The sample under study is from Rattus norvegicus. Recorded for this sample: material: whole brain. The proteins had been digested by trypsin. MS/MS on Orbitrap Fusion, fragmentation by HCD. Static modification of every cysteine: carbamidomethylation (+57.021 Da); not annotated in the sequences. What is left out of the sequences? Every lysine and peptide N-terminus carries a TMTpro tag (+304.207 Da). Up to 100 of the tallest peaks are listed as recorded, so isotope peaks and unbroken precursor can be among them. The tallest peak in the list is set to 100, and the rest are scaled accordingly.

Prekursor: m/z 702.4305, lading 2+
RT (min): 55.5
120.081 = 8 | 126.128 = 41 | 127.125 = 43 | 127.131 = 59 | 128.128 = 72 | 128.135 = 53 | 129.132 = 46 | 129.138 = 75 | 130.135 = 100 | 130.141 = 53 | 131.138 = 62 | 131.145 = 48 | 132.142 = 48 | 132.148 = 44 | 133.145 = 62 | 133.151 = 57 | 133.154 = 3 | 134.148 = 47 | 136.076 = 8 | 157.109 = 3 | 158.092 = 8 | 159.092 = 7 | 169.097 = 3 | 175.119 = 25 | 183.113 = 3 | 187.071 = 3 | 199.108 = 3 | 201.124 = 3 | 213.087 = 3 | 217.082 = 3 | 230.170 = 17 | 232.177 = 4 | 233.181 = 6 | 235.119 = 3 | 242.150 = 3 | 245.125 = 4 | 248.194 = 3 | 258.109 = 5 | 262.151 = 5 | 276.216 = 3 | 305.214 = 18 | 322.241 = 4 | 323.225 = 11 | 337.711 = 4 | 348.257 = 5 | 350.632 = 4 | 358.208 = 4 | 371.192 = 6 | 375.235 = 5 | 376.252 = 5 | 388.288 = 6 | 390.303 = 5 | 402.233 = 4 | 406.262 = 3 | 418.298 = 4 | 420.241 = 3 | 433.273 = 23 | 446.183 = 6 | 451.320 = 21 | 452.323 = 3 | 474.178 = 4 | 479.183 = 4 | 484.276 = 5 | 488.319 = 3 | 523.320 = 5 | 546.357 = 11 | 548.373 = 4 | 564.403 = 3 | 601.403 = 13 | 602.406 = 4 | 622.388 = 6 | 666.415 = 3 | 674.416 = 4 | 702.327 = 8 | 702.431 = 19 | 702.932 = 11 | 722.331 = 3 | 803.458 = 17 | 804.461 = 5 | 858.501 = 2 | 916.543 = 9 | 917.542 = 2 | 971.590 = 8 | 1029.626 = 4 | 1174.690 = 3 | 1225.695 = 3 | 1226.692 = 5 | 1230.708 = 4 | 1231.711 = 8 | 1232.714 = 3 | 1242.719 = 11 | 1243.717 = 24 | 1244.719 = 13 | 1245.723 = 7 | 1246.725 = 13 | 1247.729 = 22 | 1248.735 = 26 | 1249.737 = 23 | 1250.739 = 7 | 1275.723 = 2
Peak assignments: 126.128 is reporter ion; 127.125 is reporter ion; 127.131 is reporter ion; 128.128 is reporter ion; 128.135 is reporter ion; 129.132 is reporter ion; 129.138 is reporter ion; 130.135 is reporter ion; 130.141 is reporter ion; 131.138 is reporter ion; 131.145 is reporter ion; 132.142 is reporter ion; 132.148 is reporter ion; 133.145 is reporter ion; 133.151 is reporter ion; 133.154 is reporter ion; 134.148 is reporter ion; 157.109 is y1-H2O; 158.092 is y1-NH3; 175.119 is y1; 245.125 is y2-NH3; 262.151 is y2; 305.214 is whole tag; 358.208 is y3-NH3; 371.192 is internal IQE; 375.235 is y3; 433.273 is b1; 484.276 is internal IQEL; 488.319 is y4; 546.357 is b2; 601.403 is y5; 602.406 is y5 M+1; 674.416 is b3; 702.431 is parent²⁺; 702.932 is parent²⁺ M+1; 803.458 is b4; 804.461 is b4 M+1; 858.501 is y7; 916.543 is b5; 917.542 is b5 M+1; 971.590 is y8; 1029.626 is b6
Best match: QIQELIISR (99%)
PTMs: only the fixed ones | Chemical formula: C56[13C]7H111N15[15N]2O18 | Monoisotopic mass: 1402.8469 Da | Matched intensity: 74% | Bond coverage: 8 of 8 | Protein's organism: Rattus norvegicus | Neutral mass: 1402.846 Da | Residues whose order the peaks leave open: none